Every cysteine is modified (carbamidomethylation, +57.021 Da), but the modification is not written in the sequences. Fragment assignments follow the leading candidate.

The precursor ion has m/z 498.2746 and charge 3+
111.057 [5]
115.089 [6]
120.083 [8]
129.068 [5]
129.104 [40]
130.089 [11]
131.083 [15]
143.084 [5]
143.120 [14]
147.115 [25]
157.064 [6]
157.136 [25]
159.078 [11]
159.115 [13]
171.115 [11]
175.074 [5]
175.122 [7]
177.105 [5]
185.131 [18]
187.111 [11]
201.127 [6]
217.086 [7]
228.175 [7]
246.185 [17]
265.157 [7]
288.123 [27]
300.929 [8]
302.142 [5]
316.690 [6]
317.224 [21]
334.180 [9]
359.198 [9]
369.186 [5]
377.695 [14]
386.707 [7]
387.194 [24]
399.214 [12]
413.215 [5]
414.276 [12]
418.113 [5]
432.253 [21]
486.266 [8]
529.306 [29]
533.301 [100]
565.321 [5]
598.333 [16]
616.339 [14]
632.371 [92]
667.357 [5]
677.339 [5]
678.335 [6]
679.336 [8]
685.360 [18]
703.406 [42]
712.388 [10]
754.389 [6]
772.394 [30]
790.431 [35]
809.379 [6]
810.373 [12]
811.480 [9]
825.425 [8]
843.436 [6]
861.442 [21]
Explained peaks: 147.115 is y_1 +K; 246.185 is y_2 +V; 317.224 is y_3 +A; 159.115 is y_3++; 432.253 is y_4 +D; 533.301 is y_5 +T; 632.371 is y_6 +V; 316.690 is y_6++; 703.406 is y_7 +A; 790.431 is y_8 +S; 228.175 is b_2 +KV; 414.276 is b_4 +SV; 529.306 is b_5 +D; 265.157 is b_5++; 616.339 is b_6 +S; 861.442 is b_9 +SSA; 129.104 is y_1-H2O; 130.089 is y_1-NH3; 598.333 is b_6-H2O; 685.360 is b_7-H2O; 772.394 is b_8-H2O; 386.707 is b_8-H2O++; 387.194 is b_8-NH3++; 843.436 is b_9-H2O; 131.083 is int SA-CO; 143.120 is int AV-CO; 157.064 is int SS-H2O; 159.078 is int SA; 171.115 is int AV; 175.074 is int SS; 187.111 is int VS; 201.127 is int VT; 217.086 is int TD; 288.123 is int TDA; 302.142 is int SVD; 359.198 is int SAVT
Peptide call: KVSVDSSSAVTDAVK
Certainty: secure
Competing matches: none
Modifications: none; Formula: C62H109N17O25; Monoisotopic mass: 1491.7781 Da; Error: +16.0 ppm; Matched intensity: 76%; Protein: Serine protease (CNY62_05420, A0A1D2LMJ5); Species: Brochothrix thermosphacta; Measured neutral mass: 1491.802 Da; Stretches of unproven order: K1-V2, S3-V4

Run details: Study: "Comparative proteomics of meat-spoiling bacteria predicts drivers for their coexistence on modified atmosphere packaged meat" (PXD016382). Sample details: material: bacterial cells; medium: meat simulation medium; time: exponential growth phase. The proteins were cleaved with trypsin. Recorded with HCD fragmentation (instrument: Q Exactive HF-X).